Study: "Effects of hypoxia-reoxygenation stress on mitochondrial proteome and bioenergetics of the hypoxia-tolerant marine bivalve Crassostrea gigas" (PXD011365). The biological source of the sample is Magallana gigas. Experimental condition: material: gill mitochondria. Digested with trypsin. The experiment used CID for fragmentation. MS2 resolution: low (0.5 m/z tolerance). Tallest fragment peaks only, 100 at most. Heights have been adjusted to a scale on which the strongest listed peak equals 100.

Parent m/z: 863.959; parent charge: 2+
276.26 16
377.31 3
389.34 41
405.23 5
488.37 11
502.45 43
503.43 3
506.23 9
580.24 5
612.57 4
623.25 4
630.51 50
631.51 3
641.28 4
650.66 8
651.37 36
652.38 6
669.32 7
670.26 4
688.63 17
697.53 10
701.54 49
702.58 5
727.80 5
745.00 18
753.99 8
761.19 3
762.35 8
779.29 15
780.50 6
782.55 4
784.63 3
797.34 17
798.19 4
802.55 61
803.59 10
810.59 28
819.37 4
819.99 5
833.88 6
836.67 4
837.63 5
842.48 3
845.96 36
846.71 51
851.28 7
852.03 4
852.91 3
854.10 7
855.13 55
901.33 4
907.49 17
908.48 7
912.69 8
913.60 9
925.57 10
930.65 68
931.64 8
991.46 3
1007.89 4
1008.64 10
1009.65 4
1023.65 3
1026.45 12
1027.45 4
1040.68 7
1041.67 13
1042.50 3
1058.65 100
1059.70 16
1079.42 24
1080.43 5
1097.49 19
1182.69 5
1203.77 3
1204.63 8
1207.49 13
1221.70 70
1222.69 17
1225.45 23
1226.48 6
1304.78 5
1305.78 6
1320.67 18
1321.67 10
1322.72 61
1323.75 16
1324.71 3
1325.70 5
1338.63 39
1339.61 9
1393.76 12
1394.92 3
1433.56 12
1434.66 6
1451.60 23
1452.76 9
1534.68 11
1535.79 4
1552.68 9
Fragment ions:
276.26 y2 +TR
389.34 y3 +L
502.45 y4 +I
630.51 y5 +Q
701.54 y6 +A
802.55 y7 +T
930.65 y8 +Q
1058.65 y9 +Q
1221.70 y10 +Y
1322.72 y11 +T
1393.76 y12 +A
697.53 y12^2
753.99 y13^2 +L
782.55 y14^2 +G
405.23 b4
506.23 b5 +T
669.32 b6 +Y
797.34 b7 +Q
925.57 b8 +Q
1026.45 b9 +T
1097.49 b10 +A
1225.45 b11 +Q
1338.63 b12 +I
1451.60 b13 +L
1552.68 b14 +T
612.57 y5-18
784.63 y7-18
913.60 y8-17
1040.68 y9-18
1041.67 y9-17
1203.77 y10-18
1204.63 y10-17
1304.78 y11-18
1305.78 y11-17
688.63 y12-18^2
745.00 y13-18^2
488.37 b5-18
651.37 b6-18
779.29 b7-18
907.49 b8-18
1008.64 b9-18
1079.42 b10-18
1207.49 b11-18
1320.67 b12-18
377.31 a4
641.28 a6
855.13 parent-18^2
503.43 y4+i
631.51 y5+i
652.38 b6-18+i
670.26 b6+i
702.58 y6+i
798.19 b7+i
803.59 y7+i
931.64 y8+i
1027.45 b9+i
1042.50 y9-17+i
1059.70 y9+i
1222.69 y10+i
1226.48 b11+i
1323.75 y11+i
1339.61 b12+i
1394.92 y12+i
1452.76 b13+i
Match: YGLATYQQTAQILTR [99%]
Formula: C77H123N21O24; Monoisotopic mass: 1725.9050 Da; Order taken from the database: none